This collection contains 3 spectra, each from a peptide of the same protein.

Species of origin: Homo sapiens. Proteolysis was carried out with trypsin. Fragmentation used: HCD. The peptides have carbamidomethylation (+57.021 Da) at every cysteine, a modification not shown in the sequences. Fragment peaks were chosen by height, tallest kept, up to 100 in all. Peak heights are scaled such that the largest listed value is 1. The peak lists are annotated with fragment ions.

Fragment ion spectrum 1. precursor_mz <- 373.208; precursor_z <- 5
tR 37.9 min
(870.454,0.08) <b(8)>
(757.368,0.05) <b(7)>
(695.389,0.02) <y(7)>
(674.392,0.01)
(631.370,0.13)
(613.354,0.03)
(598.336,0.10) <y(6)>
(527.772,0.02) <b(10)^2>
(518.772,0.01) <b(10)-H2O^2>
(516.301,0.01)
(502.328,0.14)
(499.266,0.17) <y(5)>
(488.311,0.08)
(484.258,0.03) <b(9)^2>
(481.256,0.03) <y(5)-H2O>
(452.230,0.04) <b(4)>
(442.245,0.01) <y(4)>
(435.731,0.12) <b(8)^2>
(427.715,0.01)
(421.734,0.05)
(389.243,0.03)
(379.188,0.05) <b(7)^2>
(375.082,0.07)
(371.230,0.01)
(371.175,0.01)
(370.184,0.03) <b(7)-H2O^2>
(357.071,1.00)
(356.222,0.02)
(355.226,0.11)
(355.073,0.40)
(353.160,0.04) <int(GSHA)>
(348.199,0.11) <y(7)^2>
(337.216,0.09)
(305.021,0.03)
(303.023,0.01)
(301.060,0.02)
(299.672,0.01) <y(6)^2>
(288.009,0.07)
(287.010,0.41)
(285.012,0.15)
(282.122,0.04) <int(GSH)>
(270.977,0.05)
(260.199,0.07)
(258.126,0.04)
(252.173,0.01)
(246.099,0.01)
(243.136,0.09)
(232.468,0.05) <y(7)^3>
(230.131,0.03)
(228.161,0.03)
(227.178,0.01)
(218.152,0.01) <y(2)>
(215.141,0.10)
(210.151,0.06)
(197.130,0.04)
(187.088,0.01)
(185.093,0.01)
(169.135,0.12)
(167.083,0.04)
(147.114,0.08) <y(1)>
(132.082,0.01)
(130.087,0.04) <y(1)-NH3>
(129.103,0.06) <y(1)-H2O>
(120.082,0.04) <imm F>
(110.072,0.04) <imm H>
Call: KEGHFSALPSLPVGSHAK
Confidence: 0.99

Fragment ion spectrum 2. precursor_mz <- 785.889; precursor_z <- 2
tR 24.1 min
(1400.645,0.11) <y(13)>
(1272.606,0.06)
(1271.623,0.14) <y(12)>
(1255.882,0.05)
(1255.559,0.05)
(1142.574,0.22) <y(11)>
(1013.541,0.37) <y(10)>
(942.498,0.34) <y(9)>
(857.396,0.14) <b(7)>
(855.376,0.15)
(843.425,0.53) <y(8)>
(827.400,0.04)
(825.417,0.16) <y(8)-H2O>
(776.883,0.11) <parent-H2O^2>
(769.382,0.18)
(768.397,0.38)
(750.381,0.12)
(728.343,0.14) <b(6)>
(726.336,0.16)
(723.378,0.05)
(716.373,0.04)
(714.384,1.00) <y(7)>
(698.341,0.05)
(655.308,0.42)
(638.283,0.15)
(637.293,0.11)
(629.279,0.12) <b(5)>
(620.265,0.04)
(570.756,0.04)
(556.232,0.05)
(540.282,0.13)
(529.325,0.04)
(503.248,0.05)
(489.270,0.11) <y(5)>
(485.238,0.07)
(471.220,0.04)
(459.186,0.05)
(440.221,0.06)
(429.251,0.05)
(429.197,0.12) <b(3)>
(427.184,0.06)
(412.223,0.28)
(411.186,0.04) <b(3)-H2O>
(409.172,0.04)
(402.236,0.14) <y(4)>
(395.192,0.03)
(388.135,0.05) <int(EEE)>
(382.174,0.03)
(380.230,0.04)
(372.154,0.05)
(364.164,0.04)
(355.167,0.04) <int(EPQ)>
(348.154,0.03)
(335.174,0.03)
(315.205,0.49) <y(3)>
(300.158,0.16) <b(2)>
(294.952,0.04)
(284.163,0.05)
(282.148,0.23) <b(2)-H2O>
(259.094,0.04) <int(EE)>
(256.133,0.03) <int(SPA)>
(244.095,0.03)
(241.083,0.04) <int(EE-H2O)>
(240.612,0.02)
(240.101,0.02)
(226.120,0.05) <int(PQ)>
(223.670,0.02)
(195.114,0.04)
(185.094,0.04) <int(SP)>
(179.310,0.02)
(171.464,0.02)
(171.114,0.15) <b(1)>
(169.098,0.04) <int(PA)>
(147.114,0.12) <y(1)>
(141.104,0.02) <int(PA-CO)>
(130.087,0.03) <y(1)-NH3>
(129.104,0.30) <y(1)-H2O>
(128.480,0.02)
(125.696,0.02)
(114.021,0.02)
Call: (ac)-KEEEAVEPQSSPAK
Confidence: 0.99

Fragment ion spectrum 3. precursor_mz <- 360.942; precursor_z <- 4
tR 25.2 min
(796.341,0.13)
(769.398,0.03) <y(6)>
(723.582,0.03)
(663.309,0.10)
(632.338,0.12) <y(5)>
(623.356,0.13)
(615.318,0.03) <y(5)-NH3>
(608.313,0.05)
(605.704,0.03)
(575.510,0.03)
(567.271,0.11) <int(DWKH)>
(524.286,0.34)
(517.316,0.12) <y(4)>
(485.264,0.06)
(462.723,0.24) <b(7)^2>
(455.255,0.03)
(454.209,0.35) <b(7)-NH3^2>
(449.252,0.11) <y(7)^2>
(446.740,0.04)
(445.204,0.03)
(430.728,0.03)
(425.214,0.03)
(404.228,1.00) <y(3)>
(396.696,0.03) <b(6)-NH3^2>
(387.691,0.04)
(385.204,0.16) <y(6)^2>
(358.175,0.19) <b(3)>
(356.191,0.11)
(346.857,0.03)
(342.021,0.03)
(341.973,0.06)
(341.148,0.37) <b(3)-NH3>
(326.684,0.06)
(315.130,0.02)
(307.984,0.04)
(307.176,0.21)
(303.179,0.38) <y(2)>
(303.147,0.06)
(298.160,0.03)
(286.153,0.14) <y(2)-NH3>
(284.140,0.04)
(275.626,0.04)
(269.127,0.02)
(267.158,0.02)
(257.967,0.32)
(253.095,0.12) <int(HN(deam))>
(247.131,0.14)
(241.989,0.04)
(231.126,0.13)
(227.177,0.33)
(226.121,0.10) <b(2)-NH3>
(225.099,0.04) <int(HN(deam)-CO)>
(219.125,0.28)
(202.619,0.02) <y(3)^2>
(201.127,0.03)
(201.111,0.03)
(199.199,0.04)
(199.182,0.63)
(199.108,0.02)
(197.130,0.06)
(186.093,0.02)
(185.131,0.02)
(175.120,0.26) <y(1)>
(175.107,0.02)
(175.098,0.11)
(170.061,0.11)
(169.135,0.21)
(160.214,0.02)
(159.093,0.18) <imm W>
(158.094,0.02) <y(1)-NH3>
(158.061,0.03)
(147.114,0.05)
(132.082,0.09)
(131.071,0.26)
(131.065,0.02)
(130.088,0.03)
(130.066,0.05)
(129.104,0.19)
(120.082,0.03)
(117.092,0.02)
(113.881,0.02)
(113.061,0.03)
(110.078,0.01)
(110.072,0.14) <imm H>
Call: KNDWKHN(deam)ITQR
Confidence: 0.99

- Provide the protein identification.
  Gastric inhibitory polypeptide (GIP, P09681).

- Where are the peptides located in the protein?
  KEGHFSALPSLPVGSHAK (24-41), KNDWKHNITQR (84-94), KEEEAVEPQSSPAK (108-121).

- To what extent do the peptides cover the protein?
  Covered: 43 of 153 residues = 28%.